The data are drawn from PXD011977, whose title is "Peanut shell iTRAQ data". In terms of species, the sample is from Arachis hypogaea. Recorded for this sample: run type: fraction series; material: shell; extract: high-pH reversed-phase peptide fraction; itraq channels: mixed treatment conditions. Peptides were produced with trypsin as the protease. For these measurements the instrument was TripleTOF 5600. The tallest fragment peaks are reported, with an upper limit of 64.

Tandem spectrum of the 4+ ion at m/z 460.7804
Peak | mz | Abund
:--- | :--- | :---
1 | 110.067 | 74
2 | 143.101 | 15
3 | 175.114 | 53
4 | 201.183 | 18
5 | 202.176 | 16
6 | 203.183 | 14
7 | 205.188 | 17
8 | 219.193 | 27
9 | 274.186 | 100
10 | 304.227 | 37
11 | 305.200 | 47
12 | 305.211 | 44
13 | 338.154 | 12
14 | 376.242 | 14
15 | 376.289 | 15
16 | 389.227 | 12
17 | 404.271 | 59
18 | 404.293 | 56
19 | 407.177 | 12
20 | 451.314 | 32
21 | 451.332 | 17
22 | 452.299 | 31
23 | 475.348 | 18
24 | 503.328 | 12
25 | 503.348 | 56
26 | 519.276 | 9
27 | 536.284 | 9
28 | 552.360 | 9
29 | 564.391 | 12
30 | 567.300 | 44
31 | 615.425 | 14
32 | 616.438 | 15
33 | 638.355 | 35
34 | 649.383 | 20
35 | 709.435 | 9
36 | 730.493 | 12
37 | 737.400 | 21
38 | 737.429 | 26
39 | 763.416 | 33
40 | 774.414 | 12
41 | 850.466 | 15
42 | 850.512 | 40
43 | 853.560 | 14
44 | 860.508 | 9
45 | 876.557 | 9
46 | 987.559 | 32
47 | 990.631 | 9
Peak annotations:
y1 451.31
y5 853.56
b2 567.30
b3 638.36
b4 737.40
b5 850.51
b6 987.56
y2-NH3 2+ 274.19
Peptide matches: {"[+304.2054]-FDAVIHFAALK[+304.2054]": 0.95}
Elemental formula: C74[13C]14H138N20[15N]2O20; Calculated mass: 1839.0868 Da; Precursor mass error: +3.1 ppm; Intensity explained: 26%; Backbone bonds with an ion: 6 of 10